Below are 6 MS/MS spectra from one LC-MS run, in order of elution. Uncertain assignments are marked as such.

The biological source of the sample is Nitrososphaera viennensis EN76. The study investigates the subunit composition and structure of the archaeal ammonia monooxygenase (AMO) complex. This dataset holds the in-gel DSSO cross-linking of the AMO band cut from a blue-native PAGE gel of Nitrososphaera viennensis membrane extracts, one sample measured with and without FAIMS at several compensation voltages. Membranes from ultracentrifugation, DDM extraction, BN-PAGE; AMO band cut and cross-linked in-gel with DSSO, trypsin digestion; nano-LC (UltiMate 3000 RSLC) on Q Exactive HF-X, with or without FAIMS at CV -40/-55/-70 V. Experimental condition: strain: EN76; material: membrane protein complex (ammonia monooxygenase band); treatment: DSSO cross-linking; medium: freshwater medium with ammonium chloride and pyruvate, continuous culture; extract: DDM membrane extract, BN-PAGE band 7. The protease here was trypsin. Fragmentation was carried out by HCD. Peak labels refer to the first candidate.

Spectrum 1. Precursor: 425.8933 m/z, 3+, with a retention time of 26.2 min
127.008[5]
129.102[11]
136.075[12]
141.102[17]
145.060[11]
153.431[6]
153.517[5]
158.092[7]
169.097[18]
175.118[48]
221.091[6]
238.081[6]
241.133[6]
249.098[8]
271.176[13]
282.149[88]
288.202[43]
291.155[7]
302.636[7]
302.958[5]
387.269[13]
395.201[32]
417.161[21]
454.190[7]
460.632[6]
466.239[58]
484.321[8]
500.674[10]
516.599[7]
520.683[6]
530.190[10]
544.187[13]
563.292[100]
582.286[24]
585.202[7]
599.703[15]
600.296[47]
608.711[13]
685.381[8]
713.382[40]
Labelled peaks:
563.292	y5
282.149	y5(2+)
466.239	y4
175.118	y1
600.296	b6
713.382	b7
395.201	y3
582.286	b6-18
169.097	internal PA
141.102	internal PA-28
136.075	Y immonium
685.381	a7
158.092	y1-17
221.091	internal GY
Peptide matches:
- KPAESSLPAGYR (good, 90%)
Calculated mass: 1274.6619 Da
Species: Nitrososphaera viennensis
Measured neutral mass: 1274.658 Da

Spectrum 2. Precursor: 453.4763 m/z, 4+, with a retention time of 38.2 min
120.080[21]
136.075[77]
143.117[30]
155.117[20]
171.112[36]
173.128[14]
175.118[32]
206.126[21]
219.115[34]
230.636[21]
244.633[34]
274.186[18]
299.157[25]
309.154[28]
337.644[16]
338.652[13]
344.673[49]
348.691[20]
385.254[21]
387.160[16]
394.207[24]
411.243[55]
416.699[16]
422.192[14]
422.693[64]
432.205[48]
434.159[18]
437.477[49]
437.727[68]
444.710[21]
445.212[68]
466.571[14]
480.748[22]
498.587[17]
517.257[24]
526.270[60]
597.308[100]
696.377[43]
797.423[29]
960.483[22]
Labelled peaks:
597.308	y5
136.075	Y immonium
437.727	prec-64(4+) iso1
526.270	y4
411.243	y3
437.477	prec-64(4+)
696.377	y6
171.112	internal VA
219.115	a2
175.118	y1
143.117	internal VA-28
797.423	y7
299.157	y5(2+)
960.483	y8
480.748	y8(2+)
206.126	y3(2+)
348.691	y6(2+)
274.186	y2
498.587	y13(3+)
Peptide matches:
- M(+15.99)VAPHEAVYTVADHVR (firm, 99%)
Calculated mass: 1809.8832 Da
Species: Nitrososphaera viennensis
Measured neutral mass: 1809.876 Da

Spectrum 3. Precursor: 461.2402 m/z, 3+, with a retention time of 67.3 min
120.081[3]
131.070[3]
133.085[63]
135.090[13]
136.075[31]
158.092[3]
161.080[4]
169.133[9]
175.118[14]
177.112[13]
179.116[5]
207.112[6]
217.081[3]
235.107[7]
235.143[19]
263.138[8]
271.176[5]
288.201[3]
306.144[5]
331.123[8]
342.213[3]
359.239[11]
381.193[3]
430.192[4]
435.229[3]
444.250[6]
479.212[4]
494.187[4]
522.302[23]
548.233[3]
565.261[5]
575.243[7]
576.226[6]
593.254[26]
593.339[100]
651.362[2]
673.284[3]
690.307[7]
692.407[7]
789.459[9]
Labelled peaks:
593.339	y5
136.075	Y immonium
593.254	b5
522.302	y4
235.143	a2
175.118	y1
359.239	y3
789.459	y7
263.138	b2
331.123	internal TDN
575.243	b5-18
235.107	internal AY
690.307	b6
692.407	y6
576.226	b5-17
207.112	internal AY-28
565.261	a5
306.144	internal AYA
271.176	y2-17
494.187	internal YTDN
479.212	b4
673.284	b6-17
288.201	y2
342.213	y3-17
217.081	internal TD
158.092	y1-17
Peptide matches:
- VYTDNPVAYALR (firm, 99%)
Calculated mass: 1380.7038 Da
Species: Nitrososphaera viennensis
Measured neutral mass: 1380.699 Da

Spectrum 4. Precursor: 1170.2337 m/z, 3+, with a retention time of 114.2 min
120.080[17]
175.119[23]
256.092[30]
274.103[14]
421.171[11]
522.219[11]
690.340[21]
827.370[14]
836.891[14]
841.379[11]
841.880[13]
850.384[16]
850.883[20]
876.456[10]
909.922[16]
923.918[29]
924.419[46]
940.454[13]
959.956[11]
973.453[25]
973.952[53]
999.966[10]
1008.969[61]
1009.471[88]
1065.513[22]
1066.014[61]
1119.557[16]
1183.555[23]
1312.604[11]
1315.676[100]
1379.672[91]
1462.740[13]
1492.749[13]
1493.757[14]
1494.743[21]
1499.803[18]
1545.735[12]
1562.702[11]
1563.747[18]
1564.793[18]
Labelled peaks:
1315.676	y12-64
1379.672	y12
1009.471	b17(2+) iso1
1008.969	b17(2+)
973.952	b16(2+) iso1
924.419	b15(2+) iso1
256.092	b3-18
923.918	b15(2+)
973.453	b16(2+)
175.119	y1
1183.555	y10
1065.513	b18(2+)
690.340	y12(2+)
850.883	b14(2+) iso1
1499.803	y14-64
120.080	F immonium
1119.557	y10-64
850.384	b14(2+)
274.103	b3
1493.757	y13 iso1
827.370	b8
841.880	b14-18(2+) iso1
1492.749	y13
940.454	y8
1312.604	b11
421.171	b4
522.219	b5
1562.702	b13
841.379	b14-18(2+)
876.456	y8-64
999.966	b17-18(2+)
Peptide matches:
- DSAFTPAHWWLYSHFVALPVGWGM(+15.99)VAIYDR (good, 90%)
Calculated mass: 3507.6863 Da
Measured neutral mass: 3507.679 Da

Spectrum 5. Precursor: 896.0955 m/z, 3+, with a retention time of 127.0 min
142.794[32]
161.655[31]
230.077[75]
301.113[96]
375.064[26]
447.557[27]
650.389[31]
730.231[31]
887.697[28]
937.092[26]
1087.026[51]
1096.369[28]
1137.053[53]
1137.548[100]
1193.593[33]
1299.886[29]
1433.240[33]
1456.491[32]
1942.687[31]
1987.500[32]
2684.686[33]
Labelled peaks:
301.113	b3
230.077	b2
1193.593	y18(2+)
Peptide matches:
- NDASAFRIYSM(+15.99)VC(+57.02)LHLWC(+57.02)LWK (tentative, 60%)
- something else (tentative, 40%)
Measured neutral mass: 2685.265 Da

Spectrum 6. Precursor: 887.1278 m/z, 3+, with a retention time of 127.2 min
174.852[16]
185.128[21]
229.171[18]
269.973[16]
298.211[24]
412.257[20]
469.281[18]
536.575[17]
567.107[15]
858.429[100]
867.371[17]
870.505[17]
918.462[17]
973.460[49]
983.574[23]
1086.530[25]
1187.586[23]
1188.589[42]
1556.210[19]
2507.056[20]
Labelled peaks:
858.429	y8
973.460	y9
1086.530	y10
298.211	b3
1187.586	y11
185.128	b2
412.257	b4
Peptide matches:
- IAINLGSSSTVGATSITLDPATIADDR (good, 90%)
Calculated mass: 2658.3712 Da
Species: Nitrososphaera viennensis
Measured neutral mass: 2658.362 Da